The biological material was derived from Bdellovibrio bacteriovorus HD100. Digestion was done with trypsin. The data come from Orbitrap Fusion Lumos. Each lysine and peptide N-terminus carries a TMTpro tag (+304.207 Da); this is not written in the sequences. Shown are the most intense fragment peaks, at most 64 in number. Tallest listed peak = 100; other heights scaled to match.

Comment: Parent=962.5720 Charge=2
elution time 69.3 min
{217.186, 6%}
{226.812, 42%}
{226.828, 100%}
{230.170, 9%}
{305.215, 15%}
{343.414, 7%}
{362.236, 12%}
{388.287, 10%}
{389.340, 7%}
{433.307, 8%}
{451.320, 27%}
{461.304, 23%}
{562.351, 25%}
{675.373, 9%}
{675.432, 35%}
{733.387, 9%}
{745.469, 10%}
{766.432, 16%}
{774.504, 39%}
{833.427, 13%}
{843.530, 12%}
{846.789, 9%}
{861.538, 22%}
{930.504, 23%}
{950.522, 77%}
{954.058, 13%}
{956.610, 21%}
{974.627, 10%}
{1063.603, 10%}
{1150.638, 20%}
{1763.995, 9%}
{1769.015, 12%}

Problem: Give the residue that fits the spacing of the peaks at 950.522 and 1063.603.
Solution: A difference of 113.081 is observed; it matches leucine or isoleucine (L/I), residue mass 113.084.

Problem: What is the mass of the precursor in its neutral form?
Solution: Result 1923.129 Da; calc: (m/z − 1.00728) × 2.

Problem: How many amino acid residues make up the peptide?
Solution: 13 residues long.

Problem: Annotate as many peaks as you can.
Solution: tag ion = 305.22 | b1 = 362.24 | a2 = 433.31 | y1 = 451.32 | b2 = 461.30 | b3 = 562.35 | b4 = 675.43 | y4 = 766.43 | b5 = 774.50 | b6-H2O = 843.53 | b6 = 861.54 | y6 = 950.52 | parent-NH3++ = 954.06 | b7-H2O = 956.61 | b7 = 974.63 | y7 = 1063.60 | y8 = 1150.64

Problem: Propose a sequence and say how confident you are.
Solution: GVTLVSLPSSNNK
How sure: almost certain
Alternative assignments: none

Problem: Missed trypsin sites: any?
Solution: Count: 0.

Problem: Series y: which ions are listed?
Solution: y1, y4, y6, y7 and y8.

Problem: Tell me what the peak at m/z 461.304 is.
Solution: The ion b2 accounts for m/z 461.304: the first 2 residues (GV), charge 1+.

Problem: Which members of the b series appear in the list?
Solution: b1, b2, b3, b4, b5, b6 and b7.